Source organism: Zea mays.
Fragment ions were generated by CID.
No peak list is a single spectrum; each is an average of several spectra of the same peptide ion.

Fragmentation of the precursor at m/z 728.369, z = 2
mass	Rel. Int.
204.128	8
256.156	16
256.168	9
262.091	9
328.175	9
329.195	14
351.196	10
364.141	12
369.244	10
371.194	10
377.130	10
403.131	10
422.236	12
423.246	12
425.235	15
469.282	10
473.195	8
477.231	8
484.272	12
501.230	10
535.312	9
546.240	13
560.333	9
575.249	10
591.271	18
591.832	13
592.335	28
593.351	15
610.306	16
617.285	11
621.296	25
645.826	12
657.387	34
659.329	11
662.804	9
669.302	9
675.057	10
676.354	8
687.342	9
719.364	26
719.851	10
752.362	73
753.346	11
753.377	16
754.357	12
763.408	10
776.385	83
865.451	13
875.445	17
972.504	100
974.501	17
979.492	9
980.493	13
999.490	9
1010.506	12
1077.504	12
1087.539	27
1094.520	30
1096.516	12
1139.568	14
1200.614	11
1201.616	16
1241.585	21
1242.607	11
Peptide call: LTFDNIC[+57.0215]GLAFGK [99%]
Modified residues: carbamidomethylation on C7
Elemental formula: C66H102N16O19S
Calculated monoisotopic mass: 1454.7228 Da
Intensity explained: 34%
Bond coverage: 10 of 12
Peak annotations: 204.128 -> y2, 351.196 -> y3, 422.236 -> y4, 535.312 -> y5, 592.335 -> y6, 752.362 -> y7, 865.451 -> y8, 979.492 -> y9, 1094.520 -> y10, 1241.585 -> y11, 621.296 -> y11^2, 477.231 -> b4, 591.271 -> b5, 1077.504 -> y10-NH3, 662.804 -> y12-H2O^2, 719.364 -> precursor-H2O^2, 719.851 -> precursor-NH3^2, 364.141 -> int TFD, 753.377 -> y7+i, 1242.607 -> y11+i